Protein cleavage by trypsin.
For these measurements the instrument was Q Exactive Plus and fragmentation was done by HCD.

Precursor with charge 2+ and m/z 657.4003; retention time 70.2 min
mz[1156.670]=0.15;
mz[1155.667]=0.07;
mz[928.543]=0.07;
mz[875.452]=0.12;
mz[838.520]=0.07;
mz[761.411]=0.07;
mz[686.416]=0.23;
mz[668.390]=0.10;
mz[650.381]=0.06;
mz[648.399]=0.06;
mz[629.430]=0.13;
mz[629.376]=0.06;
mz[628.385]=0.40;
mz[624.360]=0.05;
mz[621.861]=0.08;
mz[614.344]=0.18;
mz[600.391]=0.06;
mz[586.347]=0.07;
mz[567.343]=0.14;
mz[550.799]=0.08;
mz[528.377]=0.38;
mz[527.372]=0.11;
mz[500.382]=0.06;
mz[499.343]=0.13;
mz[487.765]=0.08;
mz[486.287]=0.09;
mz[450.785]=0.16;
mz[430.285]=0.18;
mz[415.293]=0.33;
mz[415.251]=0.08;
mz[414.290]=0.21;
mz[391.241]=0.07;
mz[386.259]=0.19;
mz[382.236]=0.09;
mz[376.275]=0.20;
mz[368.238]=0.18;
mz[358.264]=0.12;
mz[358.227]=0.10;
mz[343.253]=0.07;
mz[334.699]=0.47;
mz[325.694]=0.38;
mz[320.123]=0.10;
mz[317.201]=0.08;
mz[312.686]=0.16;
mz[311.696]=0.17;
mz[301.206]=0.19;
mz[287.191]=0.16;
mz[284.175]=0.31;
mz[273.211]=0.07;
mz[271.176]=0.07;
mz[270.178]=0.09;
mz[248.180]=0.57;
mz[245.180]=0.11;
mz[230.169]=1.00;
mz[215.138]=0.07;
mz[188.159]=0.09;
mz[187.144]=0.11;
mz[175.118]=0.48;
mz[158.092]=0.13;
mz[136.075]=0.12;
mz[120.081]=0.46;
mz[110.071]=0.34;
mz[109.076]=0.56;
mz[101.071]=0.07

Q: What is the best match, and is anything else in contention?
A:
  (+229.16)-GVLEPLTSLR - 99%

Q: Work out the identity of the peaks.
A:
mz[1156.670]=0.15 unassigned;
mz[1155.667]=0.07 unassigned;
mz[928.543]=0.07 y8;
mz[875.452]=0.12 unassigned;
mz[838.520]=0.07 b6;
mz[761.411]=0.07 unassigned;
mz[686.416]=0.23 y6;
mz[668.390]=0.10 unassigned;
mz[650.381]=0.06 unassigned;
mz[648.399]=0.06 prec-H2O++;
mz[629.430]=0.13 unassigned;
mz[629.376]=0.06 unassigned;
mz[628.385]=0.40 b4;
mz[624.360]=0.05 unassigned;
mz[621.861]=0.08 unassigned;
mz[614.344]=0.18 unassigned;
mz[600.391]=0.06 a4;
mz[586.347]=0.07 unassigned;
mz[567.343]=0.14 unassigned;
mz[550.799]=0.08 unassigned;
mz[528.377]=0.38 unassigned;
mz[527.372]=0.11 unassigned;
mz[500.382]=0.06 unassigned;
mz[499.343]=0.13 b3;
mz[487.765]=0.08 unassigned;
mz[486.287]=0.09 unassigned;
mz[450.785]=0.16 unassigned;
mz[430.285]=0.18 unassigned;
mz[415.293]=0.33 unassigned;
mz[415.251]=0.08 unassigned;
mz[414.290]=0.21 unassigned;
mz[391.241]=0.07 unassigned;
mz[386.259]=0.19 b2;
mz[382.236]=0.09 unassigned;
mz[376.275]=0.20 unassigned;
mz[368.238]=0.18 unassigned;
mz[358.264]=0.12 a2;
mz[358.227]=0.10 unassigned;
mz[343.253]=0.07 unassigned;
mz[334.699]=0.47 unassigned;
mz[325.694]=0.38 unassigned;
mz[320.123]=0.10 unassigned;
mz[317.201]=0.08 unassigned;
mz[312.686]=0.16 unassigned;
mz[311.696]=0.17 unassigned;
mz[301.206]=0.19 unassigned;
mz[287.191]=0.16 b1;
mz[284.175]=0.31 unassigned;
mz[273.211]=0.07 unassigned;
mz[271.176]=0.07 y2-NH3;
mz[270.178]=0.09 unassigned;
mz[248.180]=0.57 unassigned;
mz[245.180]=0.11 unassigned;
mz[230.169]=1.00 intact tag;
mz[215.138]=0.07 unassigned;
mz[188.159]=0.09 unassigned;
mz[187.144]=0.11 unassigned;
mz[175.118]=0.48 y1;
mz[158.092]=0.13 y1-NH3;
mz[136.075]=0.12 unassigned;
mz[120.081]=0.46 unassigned;
mz[110.071]=0.34 unassigned;
mz[109.076]=0.56 unassigned;
mz[101.071]=0.07 unassigned

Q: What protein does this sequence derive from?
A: Protein TANC1 (Tanc1, Q0VGY8), residues 565 to 574.

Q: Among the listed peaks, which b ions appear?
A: b1, b2, b3, b4 and b6.